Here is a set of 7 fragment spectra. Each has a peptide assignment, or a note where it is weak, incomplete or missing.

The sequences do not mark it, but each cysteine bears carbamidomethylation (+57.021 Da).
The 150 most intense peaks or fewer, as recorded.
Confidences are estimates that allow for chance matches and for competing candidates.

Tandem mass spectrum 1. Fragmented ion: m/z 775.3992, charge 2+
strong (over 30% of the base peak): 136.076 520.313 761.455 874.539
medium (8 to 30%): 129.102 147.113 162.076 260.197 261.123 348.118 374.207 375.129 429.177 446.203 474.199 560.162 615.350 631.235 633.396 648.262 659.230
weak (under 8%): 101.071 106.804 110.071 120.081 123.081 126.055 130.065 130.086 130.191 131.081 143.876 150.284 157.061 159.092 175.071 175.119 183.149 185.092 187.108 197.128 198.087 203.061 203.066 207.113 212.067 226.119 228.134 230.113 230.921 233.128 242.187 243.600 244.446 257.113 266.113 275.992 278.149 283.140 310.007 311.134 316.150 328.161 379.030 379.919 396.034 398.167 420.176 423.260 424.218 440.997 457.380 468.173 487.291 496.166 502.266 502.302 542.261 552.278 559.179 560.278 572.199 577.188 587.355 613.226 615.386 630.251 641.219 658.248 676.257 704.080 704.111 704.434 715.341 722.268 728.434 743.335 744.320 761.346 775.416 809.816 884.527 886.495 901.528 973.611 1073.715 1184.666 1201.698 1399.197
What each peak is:
y1+	147.113
y2+	260.197
y3+	423.260
y4+	520.313
y5+	633.396
y6+	704.434
y7+	761.455
y8+	874.539
y9+	973.611
y11+	1184.666
b2+	203.066
b5+	577.188
b6+	676.257
y1-H2O+	129.102
y1-NH3+	130.086
y2-H2O+	242.187
y4-H2O+	502.302
b3-H2O+	348.118
b5-H2O+	559.179
b5-NH3+	560.162
b6-H2O+	658.248
b6-NH3+	659.230
a2+	175.071
a6+	648.262
int N[Ammonia-loss]N	212.067
int PY-CO	233.128
int PY	261.123
int N[Ammonia-loss]NV	311.134
int LPY	374.207
int YN[Ammonia-loss]N	375.129
int N[Ammonia-loss]NVI	424.218
int YN[Ammonia-loss]NV	474.199
int LPYL	487.291
immonium Y	136.076
Top hit: SDYN[Ammonia-loss]NVIGALPYLK (0.35); SDYNN[Ammonia-loss]VIGALPYLK (0.35)

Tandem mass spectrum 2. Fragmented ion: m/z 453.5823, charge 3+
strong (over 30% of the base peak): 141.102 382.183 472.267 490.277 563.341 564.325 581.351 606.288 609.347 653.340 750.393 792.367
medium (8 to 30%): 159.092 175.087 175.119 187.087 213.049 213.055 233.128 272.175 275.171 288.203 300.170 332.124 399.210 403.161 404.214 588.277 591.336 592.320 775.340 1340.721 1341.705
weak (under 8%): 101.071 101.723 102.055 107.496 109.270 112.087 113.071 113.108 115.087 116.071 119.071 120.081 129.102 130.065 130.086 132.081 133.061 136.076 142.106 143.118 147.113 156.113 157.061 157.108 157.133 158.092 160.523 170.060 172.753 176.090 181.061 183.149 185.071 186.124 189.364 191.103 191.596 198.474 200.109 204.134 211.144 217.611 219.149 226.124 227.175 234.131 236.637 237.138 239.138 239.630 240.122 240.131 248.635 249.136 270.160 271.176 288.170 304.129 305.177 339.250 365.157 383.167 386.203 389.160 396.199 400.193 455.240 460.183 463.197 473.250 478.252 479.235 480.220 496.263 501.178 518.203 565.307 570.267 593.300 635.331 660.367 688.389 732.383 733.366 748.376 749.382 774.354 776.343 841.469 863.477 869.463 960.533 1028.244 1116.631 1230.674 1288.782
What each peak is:
y1+	175.119
y2+	288.203
y3+	490.277
y4+	653.340
y5+	750.393
y6+	863.477
y7+	960.533
y8+	1116.631
y9+	1230.674
b3+	399.210
b3++	200.109
b4+	496.263
b4++	248.635
b5+	609.347
b5++	305.177
b7+	869.463
y1-H2O+	157.108
y1-NH3+	158.092
y2-NH3+	271.176
y3-H2O+	472.267
y3-NH3+	473.250
y4-H2O+	635.331
y5-NH3+	733.366
b3-NH3+	382.183
b3-H2O++	191.103
b3-NH3++	191.596
b4-H2O+	478.252
b4-NH3+	479.235
b4-H2O++	239.630
b4-NH3++	240.122
b5-H2O+	591.336
b5-NH3+	592.320
b6-H2O+	688.389
a1+	101.071
a5+	581.351
a7+	841.469
int PYW[Oxidation]	463.197
immonium R-NH3	112.087
immonium Y	136.076
immonium W	159.092
b4-H2O++ isotope	240.131
b4++ isotope	249.136
Top hit: QNRPIPYW[Oxidation]IR (0.90)

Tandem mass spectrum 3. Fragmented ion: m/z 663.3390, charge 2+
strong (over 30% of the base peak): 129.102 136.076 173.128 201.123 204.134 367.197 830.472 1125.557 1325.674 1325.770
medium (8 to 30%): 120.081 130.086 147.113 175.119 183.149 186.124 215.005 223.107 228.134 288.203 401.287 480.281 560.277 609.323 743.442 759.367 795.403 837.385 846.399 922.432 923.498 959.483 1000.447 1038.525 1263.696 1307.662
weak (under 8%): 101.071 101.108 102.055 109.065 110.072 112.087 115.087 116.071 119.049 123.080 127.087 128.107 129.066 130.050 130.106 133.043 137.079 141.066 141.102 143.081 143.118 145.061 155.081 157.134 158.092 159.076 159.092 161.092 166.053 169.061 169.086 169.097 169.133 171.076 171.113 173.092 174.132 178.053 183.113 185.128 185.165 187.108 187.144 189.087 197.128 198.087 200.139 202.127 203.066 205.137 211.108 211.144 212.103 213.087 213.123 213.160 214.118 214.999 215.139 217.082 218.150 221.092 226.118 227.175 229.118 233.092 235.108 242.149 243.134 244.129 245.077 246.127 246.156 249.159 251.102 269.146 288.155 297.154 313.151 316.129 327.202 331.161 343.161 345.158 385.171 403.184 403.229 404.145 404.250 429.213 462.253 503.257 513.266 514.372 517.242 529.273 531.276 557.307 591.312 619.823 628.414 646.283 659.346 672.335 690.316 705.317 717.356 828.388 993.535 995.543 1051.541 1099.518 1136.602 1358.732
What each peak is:
y1+	147.113
y2+	204.134
y3+	367.197
y4+	480.281
y5+	609.323
y6+	795.403
y7+	923.498
y7++	462.253
y8+	1038.525
y9+	1125.557
y10++	619.823
b2+	201.123
b3+	288.155
b4+	403.184
b5+	531.276
b6+	717.356
b7+	846.399
b8+	959.483
y1-H2O+	129.102
y1-NH3+	130.086
y2-H2O+	186.124
y2-NH3+	187.108
y5-H2O+	591.312
b2-H2O+	183.113
b4-H2O+	385.171
b5-H2O+	513.266
b7-H2O+	828.388
a2+	173.128
precursor+	1325.674
int SD	203.066
int EI-CO	215.139
int YG	221.092
int EI	243.134
int DK	244.129
int SDK-H2O	313.151
int WE	316.129
int SDK	331.161
int WEI	429.213
int SDKW	517.242
int KWEI	557.307
immonium K	101.108
immonium E	102.055
immonium Y	136.076
immonium W	159.092
y1-H2O+ isotope	130.106
immonium Y isotope	137.079
a2+ isotope	174.132
b2+ isotope	202.127
y2+ isotope	205.137
Top hit: SLSDKWEIYGK (0.99)

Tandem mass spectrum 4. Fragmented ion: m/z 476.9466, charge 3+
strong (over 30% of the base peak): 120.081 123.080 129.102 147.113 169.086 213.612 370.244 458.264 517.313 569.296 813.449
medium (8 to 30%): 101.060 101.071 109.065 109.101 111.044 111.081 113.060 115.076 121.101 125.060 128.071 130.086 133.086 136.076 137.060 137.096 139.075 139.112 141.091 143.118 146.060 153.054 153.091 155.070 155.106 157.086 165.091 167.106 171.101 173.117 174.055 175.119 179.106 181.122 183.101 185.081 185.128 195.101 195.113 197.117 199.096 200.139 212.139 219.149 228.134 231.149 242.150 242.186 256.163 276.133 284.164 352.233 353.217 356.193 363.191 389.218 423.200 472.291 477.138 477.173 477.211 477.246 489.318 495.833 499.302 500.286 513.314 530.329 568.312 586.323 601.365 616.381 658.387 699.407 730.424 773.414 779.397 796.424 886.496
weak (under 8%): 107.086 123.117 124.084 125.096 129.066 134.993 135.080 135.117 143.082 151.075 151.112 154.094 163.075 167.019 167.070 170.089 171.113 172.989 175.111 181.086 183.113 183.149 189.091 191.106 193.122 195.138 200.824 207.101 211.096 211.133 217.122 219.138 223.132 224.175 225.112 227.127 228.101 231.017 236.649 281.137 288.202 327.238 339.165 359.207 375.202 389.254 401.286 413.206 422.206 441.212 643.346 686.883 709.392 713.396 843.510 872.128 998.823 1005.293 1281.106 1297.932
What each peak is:
y1+	175.119
y2+	288.202
y3+	401.286
y4+	530.329
y5+	601.365
y6+	658.387
y7+	773.414
y8+	886.496
y10++	586.323
b2+	185.128
b3+	256.163
Top hit: IAAVWLDGAELLR selected as M+2 (0.80)

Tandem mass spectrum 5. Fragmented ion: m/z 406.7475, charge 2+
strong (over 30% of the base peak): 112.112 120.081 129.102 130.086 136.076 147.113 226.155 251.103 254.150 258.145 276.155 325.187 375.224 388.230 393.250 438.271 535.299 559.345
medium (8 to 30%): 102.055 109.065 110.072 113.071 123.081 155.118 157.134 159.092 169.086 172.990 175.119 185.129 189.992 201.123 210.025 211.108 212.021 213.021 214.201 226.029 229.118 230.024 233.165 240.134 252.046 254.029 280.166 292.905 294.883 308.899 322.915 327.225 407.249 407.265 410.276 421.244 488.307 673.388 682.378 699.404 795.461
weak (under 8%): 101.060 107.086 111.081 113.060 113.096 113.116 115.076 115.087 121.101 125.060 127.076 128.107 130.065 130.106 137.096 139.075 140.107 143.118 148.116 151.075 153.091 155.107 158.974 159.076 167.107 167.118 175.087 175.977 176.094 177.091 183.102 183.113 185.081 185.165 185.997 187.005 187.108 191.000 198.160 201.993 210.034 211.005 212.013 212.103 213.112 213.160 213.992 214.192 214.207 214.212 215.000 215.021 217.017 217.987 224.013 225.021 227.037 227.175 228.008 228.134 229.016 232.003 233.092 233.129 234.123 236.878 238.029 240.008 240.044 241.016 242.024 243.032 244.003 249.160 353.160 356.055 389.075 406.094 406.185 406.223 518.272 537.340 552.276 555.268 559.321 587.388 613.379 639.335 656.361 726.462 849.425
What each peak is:
y1+	147.113
y2+	276.155
y3+	375.224
y4+	488.307
y5+	559.345
y6+	673.388
b1+	140.107
b2+	254.150
b3+	325.187
b4+	438.271
b5+	537.340
y1-H2O+	129.102
y1-NH3+	130.086
y2-H2O+	258.145
y6-NH3+	656.361
b4-NH3+	421.244
a1+	112.112
a2+	226.155
a4+	410.276
immonium E	102.055
y1-H2O+ isotope	130.106
y1+ isotope	148.116
Top hit: [Delta:H(2)C(2)]-LNALVEK (0.85)

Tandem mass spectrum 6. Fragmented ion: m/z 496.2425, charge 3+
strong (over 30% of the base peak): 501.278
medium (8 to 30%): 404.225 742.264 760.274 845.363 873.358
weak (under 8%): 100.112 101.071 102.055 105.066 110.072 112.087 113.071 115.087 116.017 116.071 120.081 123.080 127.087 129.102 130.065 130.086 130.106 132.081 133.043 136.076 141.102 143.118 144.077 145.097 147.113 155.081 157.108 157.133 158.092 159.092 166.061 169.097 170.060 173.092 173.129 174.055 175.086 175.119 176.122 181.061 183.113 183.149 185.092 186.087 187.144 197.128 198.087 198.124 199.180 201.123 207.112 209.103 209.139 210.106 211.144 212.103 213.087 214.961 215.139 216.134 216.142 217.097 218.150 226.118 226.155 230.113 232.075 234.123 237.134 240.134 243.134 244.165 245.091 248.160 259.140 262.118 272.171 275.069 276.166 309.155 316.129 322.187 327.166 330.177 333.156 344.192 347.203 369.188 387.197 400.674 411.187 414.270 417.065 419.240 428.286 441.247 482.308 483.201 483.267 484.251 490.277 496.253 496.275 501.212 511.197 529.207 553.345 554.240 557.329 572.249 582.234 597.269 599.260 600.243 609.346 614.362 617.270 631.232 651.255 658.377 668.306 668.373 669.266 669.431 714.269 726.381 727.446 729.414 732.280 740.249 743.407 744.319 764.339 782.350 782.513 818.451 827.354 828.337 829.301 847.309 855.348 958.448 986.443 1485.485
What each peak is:
y1+	175.119
y2+	276.166
y3+	347.203
y4+	404.225
y5+	501.278
y6+	614.362
y7+	727.446
b4+	529.207
b5+	600.243
b6+	760.274
b7+	873.358
b8+	986.443
y1-H2O+	157.108
y1-NH3+	158.092
y2-NH3+	259.140
y3-NH3+	330.177
y4-NH3+	387.197
y5-H2O+	483.267
y5-NH3+	484.251
b2-H2O+	275.069
b4-H2O+	511.197
b5-H2O+	582.234
b6-H2O+	742.264
b7-H2O+	855.348
b11-H2O++	597.269
a1+	102.055
a4+	501.212
a5+	572.249
a6+	732.280
a7+	845.363
a8+	958.448
int PG-CO	127.087
int AT-CO	145.097
int PG	155.081
int AT	173.092
int LP-CO	183.149
int HA	209.103
int VH-CO	209.139
int LP	211.144
int GAT-H2O	212.103
int PGA	226.118
int GAT	230.113
int AC	232.075
int VH	237.134
int PGAT	327.166
immonium H	110.072
immonium R-NH3	112.087
immonium C(cam)	133.043
y1+ isotope	176.122
int HA isotope	210.106
Top hit: EM[Dioxidation]VHACLLPGATR (0.80)

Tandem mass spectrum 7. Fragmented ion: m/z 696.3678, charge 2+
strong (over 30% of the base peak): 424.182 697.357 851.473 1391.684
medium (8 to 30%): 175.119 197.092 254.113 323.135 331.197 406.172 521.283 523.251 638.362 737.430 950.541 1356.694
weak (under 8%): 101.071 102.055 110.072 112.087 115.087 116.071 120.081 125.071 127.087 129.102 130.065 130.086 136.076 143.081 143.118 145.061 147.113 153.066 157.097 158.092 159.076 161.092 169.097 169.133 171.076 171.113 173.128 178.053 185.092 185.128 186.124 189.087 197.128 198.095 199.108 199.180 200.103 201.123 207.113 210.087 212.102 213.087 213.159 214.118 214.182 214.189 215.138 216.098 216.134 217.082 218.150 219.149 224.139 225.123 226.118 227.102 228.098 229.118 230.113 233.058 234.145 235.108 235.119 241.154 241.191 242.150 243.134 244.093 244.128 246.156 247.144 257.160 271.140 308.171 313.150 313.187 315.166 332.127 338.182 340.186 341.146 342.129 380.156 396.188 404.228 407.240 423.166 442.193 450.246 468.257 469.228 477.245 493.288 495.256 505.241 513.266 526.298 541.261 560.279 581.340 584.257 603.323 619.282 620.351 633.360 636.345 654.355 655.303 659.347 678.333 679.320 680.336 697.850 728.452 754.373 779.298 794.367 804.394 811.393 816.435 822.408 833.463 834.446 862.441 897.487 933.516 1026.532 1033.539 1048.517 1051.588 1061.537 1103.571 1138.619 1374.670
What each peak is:
y1+	147.113
y2+	234.145
y3+	331.197
y4+	468.257
y5+	581.340
y6+	638.362
y7+	737.430
y8+	851.473
y9+	950.541
y10+	1051.588
y10++	526.298
y11+	1138.619
b2+	197.092
b3+	254.113
b4+	341.146
b5+	442.193
b6+	541.261
b7+	655.303
b8+	754.373
b9+	811.393
b11+	1061.537
y1-H2O+	129.102
y1-NH3+	130.086
y2-H2O+	216.134
y3-H2O+	313.187
y4-H2O+	450.246
y6-H2O+	620.351
y8-H2O+	833.463
y8-NH3+	834.446
y9-NH3+	933.516
b4-H2O+	323.135
b5-H2O+	424.182
b6-H2O+	523.251
b9-NH3+	794.367
a2+	169.097
a3+	226.118
a4+	313.150
a6+	513.266
a11+	1033.539
int GI-CO	143.118
int GS	145.061
int VG	157.097
int ST-CO	161.092
int ST-H2O	171.076
int GI	171.113
int TV-CO	173.128
int PS	185.092
int VN-CO	186.124
int ST	189.087
int TV	201.123
int VN	214.118
int HP	235.119
int NVG	271.140
int GIH	308.171
int TVN	315.166
int VGIH	407.240
immonium H	110.072
b2+ isotope	198.095
Top hit: VN[Ammonia-loss]GSTVNVGIHPSK (0.70)

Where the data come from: The sample analysed here came from Nicotiana benthamiana. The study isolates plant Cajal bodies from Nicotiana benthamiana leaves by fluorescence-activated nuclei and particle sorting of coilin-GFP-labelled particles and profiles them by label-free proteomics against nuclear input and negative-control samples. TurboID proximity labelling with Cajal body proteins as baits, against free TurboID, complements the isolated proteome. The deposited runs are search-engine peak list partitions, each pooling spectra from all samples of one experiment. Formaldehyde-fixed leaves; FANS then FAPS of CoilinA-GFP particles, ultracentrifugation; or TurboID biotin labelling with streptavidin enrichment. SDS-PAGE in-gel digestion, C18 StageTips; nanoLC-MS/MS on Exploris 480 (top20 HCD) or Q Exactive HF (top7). Cleavage enzyme: trypsin. The peak lists were processed by MaxQuant, which moves fragments of known charge to their 1+ m/z.